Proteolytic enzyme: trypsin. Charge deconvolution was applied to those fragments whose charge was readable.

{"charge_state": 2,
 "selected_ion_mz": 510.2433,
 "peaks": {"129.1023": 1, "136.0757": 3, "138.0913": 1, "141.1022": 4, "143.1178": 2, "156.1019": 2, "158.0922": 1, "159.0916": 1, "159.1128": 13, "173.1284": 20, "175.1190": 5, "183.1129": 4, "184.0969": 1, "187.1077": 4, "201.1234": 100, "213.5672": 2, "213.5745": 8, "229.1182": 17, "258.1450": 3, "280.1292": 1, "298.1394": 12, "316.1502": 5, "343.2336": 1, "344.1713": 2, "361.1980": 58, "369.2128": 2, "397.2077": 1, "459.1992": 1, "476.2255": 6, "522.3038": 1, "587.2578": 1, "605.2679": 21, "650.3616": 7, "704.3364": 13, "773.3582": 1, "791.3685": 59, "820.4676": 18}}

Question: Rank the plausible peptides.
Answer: DLSVEDWR
Match confidence: high, 98%

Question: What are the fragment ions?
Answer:
175.1190 → y1
361.1980 → y2
476.2255 → y3
605.2679 → y4
704.3364 → y5
791.3685 → y6
229.1182 → b2
316.1502 → b3
158.0922 → y1-NH3
344.1713 → y2-NH3
459.1992 → y3-NH3
587.2578 → y4-H2O
773.3582 → y6-H2O
298.1394 → b3-H2O
397.2077 → b4-H2O
201.1234 → a2
159.1128 → int SV-CO
187.1077 → int SV
159.0916 → Imm-W

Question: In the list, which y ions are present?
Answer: y1, y2, y3, y4, y5 and y6.